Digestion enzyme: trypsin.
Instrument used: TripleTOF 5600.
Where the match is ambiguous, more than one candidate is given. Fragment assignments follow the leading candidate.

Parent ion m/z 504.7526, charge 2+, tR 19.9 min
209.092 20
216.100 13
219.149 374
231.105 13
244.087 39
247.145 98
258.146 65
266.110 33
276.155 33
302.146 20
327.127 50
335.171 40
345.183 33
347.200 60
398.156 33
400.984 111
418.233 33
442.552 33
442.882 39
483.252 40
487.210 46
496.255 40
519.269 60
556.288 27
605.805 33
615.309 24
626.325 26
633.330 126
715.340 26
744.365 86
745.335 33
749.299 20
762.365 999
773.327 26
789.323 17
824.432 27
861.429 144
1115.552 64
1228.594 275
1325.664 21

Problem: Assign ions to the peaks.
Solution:
276.155 → y2 +EK
418.233 → y4 +AA
519.269 → y5 +T
633.330 → y6 +N
762.365 → y7 +E
861.429 → y8 +V
247.145 → b2 +FV
258.146 → y2-18
615.309 → y6-18
744.365 → y7-18
745.335 → y7-17
715.340 → b7-18
219.149 → a2
216.100 → internal-NT

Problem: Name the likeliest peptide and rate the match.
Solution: FVENTAAEK
Reliability: high, 99%

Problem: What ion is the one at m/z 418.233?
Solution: The peak at m/z 418.233 belongs to y4, i.e. the last 4 residues (AAEK), charge 1+.

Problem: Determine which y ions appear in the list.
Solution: y2, y4, y5, y6, y7 and y8.

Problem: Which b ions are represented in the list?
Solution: b2.

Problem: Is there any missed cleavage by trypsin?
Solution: No, none.